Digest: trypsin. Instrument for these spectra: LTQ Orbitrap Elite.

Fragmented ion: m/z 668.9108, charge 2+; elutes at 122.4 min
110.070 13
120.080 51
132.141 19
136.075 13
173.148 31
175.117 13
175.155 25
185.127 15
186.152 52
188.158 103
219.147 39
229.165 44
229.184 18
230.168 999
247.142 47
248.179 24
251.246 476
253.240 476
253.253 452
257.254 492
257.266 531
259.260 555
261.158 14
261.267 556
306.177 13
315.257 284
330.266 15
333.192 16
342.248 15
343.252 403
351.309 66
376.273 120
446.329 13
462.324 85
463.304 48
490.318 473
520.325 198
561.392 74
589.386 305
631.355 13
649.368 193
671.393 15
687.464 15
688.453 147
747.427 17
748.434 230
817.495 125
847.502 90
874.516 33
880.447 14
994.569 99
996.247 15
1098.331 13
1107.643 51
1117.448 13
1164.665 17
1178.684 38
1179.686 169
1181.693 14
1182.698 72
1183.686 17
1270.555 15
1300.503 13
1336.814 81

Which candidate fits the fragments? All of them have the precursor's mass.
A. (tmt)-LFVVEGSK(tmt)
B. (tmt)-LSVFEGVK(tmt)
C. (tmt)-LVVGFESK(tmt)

Choose A, (tmt)-LFVVEGSK(tmt). b and y ions with a match: 13 for A, 3 for B and 5 for C.

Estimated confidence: almost certain
Assigned peaks:
- 230.17: intact tag
- 490.32: b2
- 343.25: b1
- 589.39: b3
- 315.26: a1
- 748.43: y5
- 520.33: y3
- 649.37: y4
- 688.45: b4
- 817.50: b5
- 376.27: y1
- 994.57: y7
- 847.50: y6
- 462.32: a2
- 1336.81: p
- 561.39: a3
- 120.08: immonium F
- 463.30: y2
- 874.52: b6
- 631.36: y4-18